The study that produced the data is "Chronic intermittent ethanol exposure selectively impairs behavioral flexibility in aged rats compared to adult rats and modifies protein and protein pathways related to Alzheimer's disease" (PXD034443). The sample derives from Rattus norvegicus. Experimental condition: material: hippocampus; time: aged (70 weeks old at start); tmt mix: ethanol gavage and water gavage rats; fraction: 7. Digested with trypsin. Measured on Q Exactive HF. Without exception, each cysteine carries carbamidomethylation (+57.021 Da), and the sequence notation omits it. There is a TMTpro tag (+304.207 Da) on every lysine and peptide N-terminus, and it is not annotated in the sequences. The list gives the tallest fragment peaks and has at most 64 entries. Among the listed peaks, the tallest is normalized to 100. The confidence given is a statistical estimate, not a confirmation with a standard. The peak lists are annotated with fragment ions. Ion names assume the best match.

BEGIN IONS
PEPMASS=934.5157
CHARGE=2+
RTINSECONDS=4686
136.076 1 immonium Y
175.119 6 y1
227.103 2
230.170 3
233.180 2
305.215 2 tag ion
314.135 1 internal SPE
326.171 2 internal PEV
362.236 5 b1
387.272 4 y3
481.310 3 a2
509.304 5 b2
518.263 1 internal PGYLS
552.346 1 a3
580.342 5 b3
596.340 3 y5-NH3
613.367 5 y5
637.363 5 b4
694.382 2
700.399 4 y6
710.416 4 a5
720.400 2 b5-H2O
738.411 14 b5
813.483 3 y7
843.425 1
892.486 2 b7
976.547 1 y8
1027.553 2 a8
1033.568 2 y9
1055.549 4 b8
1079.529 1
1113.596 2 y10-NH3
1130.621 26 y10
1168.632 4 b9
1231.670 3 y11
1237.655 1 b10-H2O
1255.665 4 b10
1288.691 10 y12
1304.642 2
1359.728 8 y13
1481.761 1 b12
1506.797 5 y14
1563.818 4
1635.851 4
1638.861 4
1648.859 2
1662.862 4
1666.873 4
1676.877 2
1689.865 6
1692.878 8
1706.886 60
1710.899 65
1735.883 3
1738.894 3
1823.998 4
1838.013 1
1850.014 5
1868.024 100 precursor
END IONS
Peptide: GFAGTPGYLSPEVLR - 0.99
Mods: only the fixed ones
Calculated mass: 1867.0164 Da
Precursor mass error: +0.2 ppm
Share of listed intensity explained: 57%
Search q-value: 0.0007
Peptide ends: one end was not made by the enzyme
Order not shown by the fragments: P11-E12, V13-L14